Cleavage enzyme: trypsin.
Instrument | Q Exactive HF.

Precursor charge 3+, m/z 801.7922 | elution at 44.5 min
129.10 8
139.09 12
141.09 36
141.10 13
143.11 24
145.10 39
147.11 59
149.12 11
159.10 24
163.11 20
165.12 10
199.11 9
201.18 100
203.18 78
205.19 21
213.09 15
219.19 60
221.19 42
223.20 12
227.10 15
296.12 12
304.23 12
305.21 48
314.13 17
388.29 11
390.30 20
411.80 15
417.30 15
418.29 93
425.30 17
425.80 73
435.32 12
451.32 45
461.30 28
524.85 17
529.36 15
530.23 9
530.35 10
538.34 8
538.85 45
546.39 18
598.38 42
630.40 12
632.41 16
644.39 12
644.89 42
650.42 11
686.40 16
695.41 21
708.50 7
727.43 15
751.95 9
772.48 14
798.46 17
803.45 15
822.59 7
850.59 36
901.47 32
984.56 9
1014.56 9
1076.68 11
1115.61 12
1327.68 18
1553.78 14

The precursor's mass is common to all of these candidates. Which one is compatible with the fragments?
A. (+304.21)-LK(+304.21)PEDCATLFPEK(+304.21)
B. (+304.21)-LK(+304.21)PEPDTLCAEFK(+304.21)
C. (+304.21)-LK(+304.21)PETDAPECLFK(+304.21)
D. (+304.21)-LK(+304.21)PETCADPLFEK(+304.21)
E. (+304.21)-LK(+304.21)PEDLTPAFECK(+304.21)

B: (+304.21)-LK(+304.21)PEPDTLCAEFK(+304.21).

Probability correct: 0.99
Marked peaks:
* 451.32 = y1
* 598.38 = y2
* 727.43 = y3
* 798.46 = y4
* 901.47 = y5
* 1014.56 = y6
* 1115.61 = y7
* 1327.68 = y9
* 1553.78 = y11
* 418.29 = b1
* 850.59 = b2
* 425.80 = b2^2
* 1076.68 = b4
* 538.85 = b4^2
* 644.89 = b6^2
* 695.41 = b7^2
* 751.95 = b8^2
* 803.45 = b9^2
* 686.40 = b7-18^2
* 390.30 = a1
* 822.59 = a2
* 296.12 = int PDT-18
* 314.13 = int PDT
* 305.21 = whole tag